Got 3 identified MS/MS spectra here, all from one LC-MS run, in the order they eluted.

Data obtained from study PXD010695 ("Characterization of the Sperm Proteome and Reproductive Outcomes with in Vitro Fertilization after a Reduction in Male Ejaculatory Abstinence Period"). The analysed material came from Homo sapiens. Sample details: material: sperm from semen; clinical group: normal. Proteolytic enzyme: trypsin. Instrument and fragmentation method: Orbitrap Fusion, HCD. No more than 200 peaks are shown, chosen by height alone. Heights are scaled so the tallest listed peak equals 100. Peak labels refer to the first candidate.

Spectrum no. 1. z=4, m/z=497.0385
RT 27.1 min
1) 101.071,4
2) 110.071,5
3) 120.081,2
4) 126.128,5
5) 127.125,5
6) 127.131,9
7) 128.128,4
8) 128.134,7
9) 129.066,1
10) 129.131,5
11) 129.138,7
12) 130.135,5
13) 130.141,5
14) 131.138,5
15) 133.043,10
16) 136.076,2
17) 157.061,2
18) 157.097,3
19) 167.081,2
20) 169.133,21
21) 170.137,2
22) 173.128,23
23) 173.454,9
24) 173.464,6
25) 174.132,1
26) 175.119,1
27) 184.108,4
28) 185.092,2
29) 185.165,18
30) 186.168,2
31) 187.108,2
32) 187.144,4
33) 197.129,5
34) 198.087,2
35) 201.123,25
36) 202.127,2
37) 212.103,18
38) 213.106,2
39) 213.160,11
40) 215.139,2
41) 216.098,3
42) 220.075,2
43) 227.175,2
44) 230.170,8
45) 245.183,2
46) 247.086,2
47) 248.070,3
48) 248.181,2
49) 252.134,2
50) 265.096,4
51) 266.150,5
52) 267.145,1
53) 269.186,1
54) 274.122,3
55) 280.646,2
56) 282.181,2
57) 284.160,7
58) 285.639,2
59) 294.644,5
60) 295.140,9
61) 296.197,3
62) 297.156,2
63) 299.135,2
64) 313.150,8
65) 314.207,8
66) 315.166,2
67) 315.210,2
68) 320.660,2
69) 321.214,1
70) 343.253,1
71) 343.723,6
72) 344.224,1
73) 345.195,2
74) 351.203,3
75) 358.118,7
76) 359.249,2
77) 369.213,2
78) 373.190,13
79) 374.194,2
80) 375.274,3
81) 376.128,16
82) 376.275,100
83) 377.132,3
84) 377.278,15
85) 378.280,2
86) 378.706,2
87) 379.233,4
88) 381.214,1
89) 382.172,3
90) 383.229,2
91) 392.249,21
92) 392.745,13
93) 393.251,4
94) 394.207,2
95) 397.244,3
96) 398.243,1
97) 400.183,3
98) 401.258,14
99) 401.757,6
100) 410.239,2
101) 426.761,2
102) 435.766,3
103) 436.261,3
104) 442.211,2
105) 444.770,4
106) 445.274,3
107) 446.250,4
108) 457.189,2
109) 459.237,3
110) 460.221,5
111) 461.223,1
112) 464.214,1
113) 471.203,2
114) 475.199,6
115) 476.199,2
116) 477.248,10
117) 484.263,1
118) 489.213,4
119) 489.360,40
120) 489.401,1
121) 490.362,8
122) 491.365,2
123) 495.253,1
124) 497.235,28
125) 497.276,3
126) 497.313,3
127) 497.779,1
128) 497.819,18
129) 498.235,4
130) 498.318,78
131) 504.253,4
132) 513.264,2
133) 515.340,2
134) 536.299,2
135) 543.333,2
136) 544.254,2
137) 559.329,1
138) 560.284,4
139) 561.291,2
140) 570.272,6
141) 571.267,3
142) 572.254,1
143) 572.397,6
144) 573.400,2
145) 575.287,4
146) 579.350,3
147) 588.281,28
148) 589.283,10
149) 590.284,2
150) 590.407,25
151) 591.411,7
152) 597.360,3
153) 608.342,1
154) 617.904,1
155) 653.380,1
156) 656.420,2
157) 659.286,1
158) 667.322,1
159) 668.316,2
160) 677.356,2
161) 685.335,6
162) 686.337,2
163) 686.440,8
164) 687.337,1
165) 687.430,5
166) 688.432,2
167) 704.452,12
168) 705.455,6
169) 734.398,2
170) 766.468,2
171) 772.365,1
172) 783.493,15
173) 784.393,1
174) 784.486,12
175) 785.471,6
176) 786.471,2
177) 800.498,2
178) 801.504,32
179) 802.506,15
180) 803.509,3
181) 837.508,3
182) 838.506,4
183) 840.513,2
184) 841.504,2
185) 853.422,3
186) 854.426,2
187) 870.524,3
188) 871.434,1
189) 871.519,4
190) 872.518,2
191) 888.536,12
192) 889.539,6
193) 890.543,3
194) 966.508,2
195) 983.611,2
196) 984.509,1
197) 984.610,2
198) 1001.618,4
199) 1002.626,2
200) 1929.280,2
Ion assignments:
376.28: y1 +K[TMT6plex]
489.36: y2 +L
245.18: y2 2+
590.41: y3 +T
704.45: y4 +N
801.50: y5 +P
401.26: y5 2+
888.54: y6 +S
444.77: y6 2+
1001.62: y7 +L
213.16: b2 +VL
373.19: b3 +C[Carbamidomethyl]
460.22: b4 +S
588.28: b5 +Q
685.34: b6 +P
871.43: b8 +VS
984.51: b9 +I
359.25: y1-NH3
572.40: y3-H2O
686.44: y4-H2O
687.43: y4-NH3
343.72: y4-H2O 2+
783.49: y5-H2O
392.25: y5-H2O 2+
392.75: y5-NH3 2+
870.52: y6-H2O
435.77: y6-H2O 2+
436.26: y6-NH3 2+
983.61: y7-H2O
442.21: b4-H2O
570.27: b5-H2O
667.32: b6-H2O
853.42: b8-H2O
966.51: b9-H2O
185.17: a2
345.20: a3
560.28: a5
157.10: int(SP-CO)
167.08: int(SP-H2O)
169.13: int(PV-CO)
173.13: int(SI-CO)
184.11: int(PN-CO)
185.09: int(SP)
187.11: int(VS)
187.14: int(TL-CO)
197.13: int(PV)
198.09: int(SQ-H2O)
201.12: int(SI)
212.10: int(PN)
215.14: int(TL)
216.10: int(SQ)
220.08: int(C[Carbamidomethyl]S-CO)
227.18: int(IL)
248.07: int(C[Carbamidomethyl]S)
266.15: int(PVS-H2O)
274.12: int(LC[Carbamidomethyl])
284.16: int(PVS)
295.14: int(SQP-H2O)
296.20: int(SIL-H2O)
299.14: int(SPN)
313.15: int(SQP)
314.21: int(SIL)
358.12: int(C[Carbamidomethyl]SQ-H2O)
376.13: int(C[Carbamidomethyl]SQ)
397.24: int(PVSI)
400.18: int(SPNT)
489.21: int(LC[Carbamidomethyl]SQ)
597.36: int(PVSILS)
101.07: imm Q
133.04: imm C(cam)
230.17: whole tag
126.13: reporter ion
127.13: reporter ion
127.13: reporter ion
128.13: reporter ion
128.13: reporter ion
129.13: reporter ion
129.14: reporter ion
130.14: reporter ion
130.14: reporter ion
131.14: reporter ion
170.14: int(PV-CO) iso1
174.13: int(SI-CO) iso1
186.17: a2 iso1
202.13: int(SI) iso1
213.11: int(PN) iso1
315.21: int(SIL) iso1
344.22: y4-H2O 2+ iso1
374.19: b3 iso1
377.13: int(C[Carbamidomethyl]SQ) iso1
377.28: y1 iso1
378.28: y1 iso2
401.76: y5 2+ iso1
445.27: y6 2+ iso1
461.22: b4 iso1
490.36: y2 iso1
491.37: y2 iso2
561.29: a5 iso1
573.40: y3-H2O iso1
589.28: b5 iso1
590.28: b5 iso2
591.41: y3 iso1
686.34: b6 iso1
687.34: b6 iso2
688.43: y4-NH3 iso1
705.46: y4 iso1
802.51: y5 iso1
803.51: y5 iso2
854.43: b8-H2O iso1
889.54: y6 iso1
890.54: y6 iso2
984.61: y7-H2O iso1
1002.63: y7 iso1
Shortlist:
  VLC[Carbamidomethyl]SQPVSILSPNTLK[TMT6plex] - 0.99
Share of listed intensity explained: 71%
Species: Homo sapiens
Precursor neutral mass: 1984.125 Da

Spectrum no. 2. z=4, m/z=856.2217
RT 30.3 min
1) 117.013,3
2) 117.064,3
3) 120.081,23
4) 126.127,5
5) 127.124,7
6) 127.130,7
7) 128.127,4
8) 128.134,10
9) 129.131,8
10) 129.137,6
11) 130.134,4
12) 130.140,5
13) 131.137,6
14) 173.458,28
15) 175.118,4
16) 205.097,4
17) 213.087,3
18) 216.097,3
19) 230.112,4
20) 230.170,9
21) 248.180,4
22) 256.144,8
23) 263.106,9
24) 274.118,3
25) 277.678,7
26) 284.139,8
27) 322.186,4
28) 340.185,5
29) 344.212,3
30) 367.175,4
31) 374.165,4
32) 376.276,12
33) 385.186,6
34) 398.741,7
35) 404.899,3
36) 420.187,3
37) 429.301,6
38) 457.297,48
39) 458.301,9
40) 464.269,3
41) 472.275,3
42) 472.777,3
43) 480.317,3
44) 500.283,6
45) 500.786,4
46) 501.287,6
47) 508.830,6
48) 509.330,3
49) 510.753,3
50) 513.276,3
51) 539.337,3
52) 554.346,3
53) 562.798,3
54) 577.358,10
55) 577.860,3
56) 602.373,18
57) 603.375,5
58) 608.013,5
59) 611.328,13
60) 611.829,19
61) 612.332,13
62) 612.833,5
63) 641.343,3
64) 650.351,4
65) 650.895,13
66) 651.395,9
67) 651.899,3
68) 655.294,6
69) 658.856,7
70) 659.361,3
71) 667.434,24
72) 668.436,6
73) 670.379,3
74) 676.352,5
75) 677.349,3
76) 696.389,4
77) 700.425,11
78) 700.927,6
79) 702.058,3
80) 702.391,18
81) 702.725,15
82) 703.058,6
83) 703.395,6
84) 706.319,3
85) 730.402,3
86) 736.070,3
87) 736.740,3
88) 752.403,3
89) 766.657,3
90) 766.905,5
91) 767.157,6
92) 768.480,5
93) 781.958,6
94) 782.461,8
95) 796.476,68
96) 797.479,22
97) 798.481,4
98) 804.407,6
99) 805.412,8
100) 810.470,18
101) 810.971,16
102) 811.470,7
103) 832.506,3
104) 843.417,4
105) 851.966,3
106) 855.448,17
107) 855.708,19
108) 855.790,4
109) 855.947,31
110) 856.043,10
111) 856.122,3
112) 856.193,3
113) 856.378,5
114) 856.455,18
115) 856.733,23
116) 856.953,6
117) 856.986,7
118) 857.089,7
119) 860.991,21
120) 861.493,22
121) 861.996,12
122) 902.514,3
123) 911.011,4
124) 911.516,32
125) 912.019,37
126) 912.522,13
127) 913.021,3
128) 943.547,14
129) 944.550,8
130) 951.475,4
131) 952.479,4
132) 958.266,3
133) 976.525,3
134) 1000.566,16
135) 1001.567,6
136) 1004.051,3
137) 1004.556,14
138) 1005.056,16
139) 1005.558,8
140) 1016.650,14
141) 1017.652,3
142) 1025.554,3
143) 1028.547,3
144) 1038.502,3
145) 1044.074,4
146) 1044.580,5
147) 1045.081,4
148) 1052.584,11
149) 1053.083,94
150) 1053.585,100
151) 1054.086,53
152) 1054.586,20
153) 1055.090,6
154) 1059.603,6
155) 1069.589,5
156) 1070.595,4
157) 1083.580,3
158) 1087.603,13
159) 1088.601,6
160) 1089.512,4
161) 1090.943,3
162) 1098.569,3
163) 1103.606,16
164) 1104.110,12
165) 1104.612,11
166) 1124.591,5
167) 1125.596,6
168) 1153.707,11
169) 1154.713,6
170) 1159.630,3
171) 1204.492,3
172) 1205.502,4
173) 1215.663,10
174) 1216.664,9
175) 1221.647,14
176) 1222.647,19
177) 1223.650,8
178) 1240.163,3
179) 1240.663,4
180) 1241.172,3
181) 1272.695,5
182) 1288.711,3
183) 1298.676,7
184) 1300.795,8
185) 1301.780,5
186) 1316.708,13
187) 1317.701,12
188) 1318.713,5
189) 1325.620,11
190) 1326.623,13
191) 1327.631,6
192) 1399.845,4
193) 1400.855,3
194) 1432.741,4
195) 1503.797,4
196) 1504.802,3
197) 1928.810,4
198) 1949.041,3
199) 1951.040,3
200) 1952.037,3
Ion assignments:
376.28: y1 +K[TMT6plex]
602.37: y3 +PE
480.32: y4 2+ +K[TMT6plex]
1016.65: y5 +G
508.83: y5 2+
1153.71: y6 +H
577.36: y6 2+
650.90: y7 2+ +F
1399.85: y8 +V
700.43: y8 2+
781.96: y9 2+ +Y
810.47: y10 2+ +G
860.99: y11 2+ +T
911.52: y12 2+ +T
608.01: y12 3+
1004.56: y13 2+ +W
1053.08: y14 2+ +P
702.39: y14 3+
1103.61: y15 2+ +T
736.07: y15 3+
344.21: b2 +[TMT6plex]-GG
457.30: b3 +I
554.35: b4 +P
667.43: b5 +L
796.48: b6 +E
943.55: b7 +F
1000.57: b8 +G
1087.60: b9 +S
1215.66: b10 +Q
1316.71: b11 +T
902.51: y12-H2O 2+
1044.07: y14-H2O 2+
1069.59: b9-H2O
429.30: a3
768.48: a6
1059.60: a9
1288.71: a11
205.10: int(FG)
216.10: int(SQ)
230.11: int(QT)
256.14: int(PW-CO)
284.14: int(PW)
340.19: int(PLE)
367.18: int(TPW-H2O)
374.17: int(GSQT)
385.19: int(TPW)
420.19: int(FGSQ)
706.32: int(PWTTGY)
120.08: imm F
230.17: whole tag
126.13: reporter ion
127.12: reporter ion
127.13: reporter ion
128.13: reporter ion
128.13: reporter ion
129.13: reporter ion
129.14: reporter ion
130.13: reporter ion
130.14: reporter ion
131.14: reporter ion
458.30: b3 iso1
509.33: y5 2+ iso1
577.86: y6 2+ iso1
603.38: y3 iso1
651.40: y7 2+ iso1
651.90: y7 2+ iso2
668.44: b5 iso1
700.93: y8 2+ iso1
702.73: y14 3+ iso1
703.06: y14 3+ iso2
703.40: y14 3+ iso3
782.46: y9 2+ iso1
797.48: b6 iso1
798.48: b6 iso2
810.97: y10 2+ iso1
811.47: y10 2+ iso2
861.49: y11 2+ iso1
862.00: y11 2+ iso2
912.02: y12 2+ iso1
912.52: y12 2+ iso2
913.02: y12 2+ iso3
944.55: b7 iso1
1001.57: b8 iso1
1005.06: y13 2+ iso1
1005.56: y13 2+ iso2
1017.65: y5 iso1
1044.58: y14-H2O 2+ iso1
1045.08: y14-H2O 2+ iso2
1053.59: y14 2+ iso1
1054.09: y14 2+ iso2
1054.59: y14 2+ iso3
1070.60: b9-H2O iso1
1088.60: b9 iso1
1104.11: y15 2+ iso1
1104.61: y15 2+ iso2
1154.71: y6 iso1
1216.66: b10 iso1
1317.70: b11 iso1
1318.71: b11 iso2
1400.86: y8 iso1
Shortlist:
  [TMT6plex]-GGIPLEFGSQTPWTTGYVFHGK[TMT6plex]PEK[TMT6plex] selected as M+1 - 0.99
Share of listed intensity explained: 67%
Species: Homo sapiens
Precursor neutral mass: 3420.858 Da (M+1 peak)

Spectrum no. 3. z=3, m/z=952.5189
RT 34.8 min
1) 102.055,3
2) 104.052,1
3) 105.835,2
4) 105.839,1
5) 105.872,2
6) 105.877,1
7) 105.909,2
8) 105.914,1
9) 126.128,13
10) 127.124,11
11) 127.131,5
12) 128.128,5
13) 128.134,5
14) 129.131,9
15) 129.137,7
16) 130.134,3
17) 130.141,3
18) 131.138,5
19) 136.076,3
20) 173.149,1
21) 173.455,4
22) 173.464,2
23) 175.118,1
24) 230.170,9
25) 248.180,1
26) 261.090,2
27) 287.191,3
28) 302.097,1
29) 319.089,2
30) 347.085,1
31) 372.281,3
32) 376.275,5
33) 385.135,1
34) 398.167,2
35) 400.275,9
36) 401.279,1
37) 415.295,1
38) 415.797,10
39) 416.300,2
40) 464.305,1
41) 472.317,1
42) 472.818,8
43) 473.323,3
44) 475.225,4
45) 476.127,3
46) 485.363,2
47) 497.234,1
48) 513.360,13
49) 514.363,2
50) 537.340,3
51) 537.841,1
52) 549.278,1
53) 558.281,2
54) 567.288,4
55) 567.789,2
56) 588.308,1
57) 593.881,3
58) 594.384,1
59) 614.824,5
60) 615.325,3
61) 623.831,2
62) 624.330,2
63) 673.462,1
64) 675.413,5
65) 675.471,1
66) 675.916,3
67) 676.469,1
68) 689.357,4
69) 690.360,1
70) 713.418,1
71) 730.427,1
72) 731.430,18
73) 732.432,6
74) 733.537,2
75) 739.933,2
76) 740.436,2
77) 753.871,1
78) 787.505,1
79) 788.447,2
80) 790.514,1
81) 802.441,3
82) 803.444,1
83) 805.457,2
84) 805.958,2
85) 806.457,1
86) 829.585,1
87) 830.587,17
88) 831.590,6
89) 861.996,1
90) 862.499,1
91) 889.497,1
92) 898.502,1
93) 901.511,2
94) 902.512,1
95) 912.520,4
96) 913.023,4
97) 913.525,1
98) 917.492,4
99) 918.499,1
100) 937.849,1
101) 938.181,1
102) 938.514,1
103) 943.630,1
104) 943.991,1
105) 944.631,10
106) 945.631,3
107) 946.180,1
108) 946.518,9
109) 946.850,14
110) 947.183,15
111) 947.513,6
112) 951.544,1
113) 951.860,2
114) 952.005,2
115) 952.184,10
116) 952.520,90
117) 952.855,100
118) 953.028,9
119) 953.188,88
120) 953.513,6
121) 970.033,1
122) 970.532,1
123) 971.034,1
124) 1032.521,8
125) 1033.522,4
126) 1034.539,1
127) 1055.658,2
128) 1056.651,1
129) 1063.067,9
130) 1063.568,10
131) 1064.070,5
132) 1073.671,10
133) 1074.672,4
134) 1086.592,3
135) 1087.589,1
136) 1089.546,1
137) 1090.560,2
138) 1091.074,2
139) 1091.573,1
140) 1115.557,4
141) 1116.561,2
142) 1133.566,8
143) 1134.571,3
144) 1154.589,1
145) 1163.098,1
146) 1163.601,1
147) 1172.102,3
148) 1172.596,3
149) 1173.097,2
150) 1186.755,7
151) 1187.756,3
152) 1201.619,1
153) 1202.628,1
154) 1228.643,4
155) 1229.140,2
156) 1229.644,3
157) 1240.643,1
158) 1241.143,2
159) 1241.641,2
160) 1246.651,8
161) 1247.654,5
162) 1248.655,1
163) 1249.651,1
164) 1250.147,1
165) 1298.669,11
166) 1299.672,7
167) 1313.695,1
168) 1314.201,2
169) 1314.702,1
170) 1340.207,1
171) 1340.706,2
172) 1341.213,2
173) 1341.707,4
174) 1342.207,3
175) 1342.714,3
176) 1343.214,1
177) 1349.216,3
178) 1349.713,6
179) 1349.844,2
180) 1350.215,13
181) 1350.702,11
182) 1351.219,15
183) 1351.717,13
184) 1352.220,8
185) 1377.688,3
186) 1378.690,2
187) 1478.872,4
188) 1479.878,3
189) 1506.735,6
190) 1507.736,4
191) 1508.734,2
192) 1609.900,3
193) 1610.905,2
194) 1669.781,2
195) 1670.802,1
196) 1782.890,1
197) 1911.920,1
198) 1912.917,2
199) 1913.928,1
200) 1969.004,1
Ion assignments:
376.28: y1 +K[TMT6plex]
733.54: y2 +K[TMT6plex]
830.59: y3 +P
415.80: y3 2+
944.63: y4 +N
472.82: y4 2+
1073.67: y5 +E
537.34: y5 2+
1186.76: y6 +L
593.88: y6 2+
675.41: y7 2+ +Y
1478.87: y8 +E
739.93: y8 2+
1609.90: y9 +M
805.46: y9 2+
862.00: y10 2+ +L
912.52: y11 2+ +T
970.03: y12 2+ +D
1063.07: y14 2+ +GE
1172.10: y15 2+ +W[Dioxidation]
1228.64: y16 2+ +I
287.19: b1 +[TMT6plex]-G
400.28: b2 +I
513.36: b3 +I
731.43: b4 +W[Dioxidation]
788.45: b5 +G
917.49: b6 +E
1032.52: b7 +D
1133.57: b8 +T
1246.65: b9 +L
1377.69: b10 +M
1506.74: b11 +E
1782.89: b13 +YL
1911.92: b14 +E
1240.64: b17 2+ +NPK[TMT6plex]
464.31: y4-NH3 2+
1055.66: y5-H2O
1163.10: y15-H2O 2+
713.42: b4-H2O
1115.56: b8-H2O
372.28: a2
485.36: a3
889.50: a6
946.52: parent-H2O 3+
952.52: parent 3+
261.09: int(ME)
302.10: int(GED)
475.23: int(TLME)
102.06: imm E
104.05: imm M
136.08: imm Y
230.17: whole tag
126.13: reporter ion
127.12: reporter ion
127.13: reporter ion
128.13: reporter ion
128.13: reporter ion
129.13: reporter ion
129.14: reporter ion
130.13: reporter ion
130.14: reporter ion
131.14: reporter ion
401.28: b2 iso1
416.30: y3 2+ iso1
473.32: y4 2+ iso1
514.36: b3 iso1
537.84: y5 2+ iso1
594.38: y6 2+ iso1
675.92: y7 2+ iso1
732.43: b4 iso1
740.44: y8 2+ iso1
805.96: y9 2+ iso1
806.46: y9 2+ iso2
831.59: y3 iso1
862.50: y10 2+ iso1
913.02: y11 2+ iso1
913.53: y11 2+ iso2
918.50: b6 iso1
945.63: y4 iso1
946.85: parent-H2O 3+ iso1
947.18: parent-H2O 3+ iso2
947.51: parent-H2O 3+ iso3
952.86: parent 3+ iso1
953.19: parent 3+ iso2
970.53: y12 2+ iso1
971.03: y12 2+ iso2
1033.52: b7 iso1
1063.57: y14 2+ iso1
1064.07: y14 2+ iso2
1074.67: y5 iso1
1116.56: b8-H2O iso1
1134.57: b8 iso1
1163.60: y15-H2O 2+ iso1
1172.60: y15 2+ iso1
1173.10: y15 2+ iso2
1187.76: y6 iso1
1229.14: y16 2+ iso1
1229.64: y16 2+ iso2
1241.14: b17 2+ iso1
1241.64: b17 2+ iso2
1247.65: b9 iso1
1248.66: b9 iso2
1249.65: b9 iso3
1378.69: b10 iso1
1479.88: y8 iso1
1507.74: b11 iso1
1508.73: b11 iso2
1610.91: y9 iso1
1912.92: b14 iso1
1913.93: b14 iso2
Shortlist:
  [TMT6plex]-GIIW[Dioxidation]GEDTLMEYLENPK[TMT6plex]K[TMT6plex] - 0.90
Share of listed intensity explained: 75%
Species: Homo sapiens
Precursor neutral mass: 2854.535 Da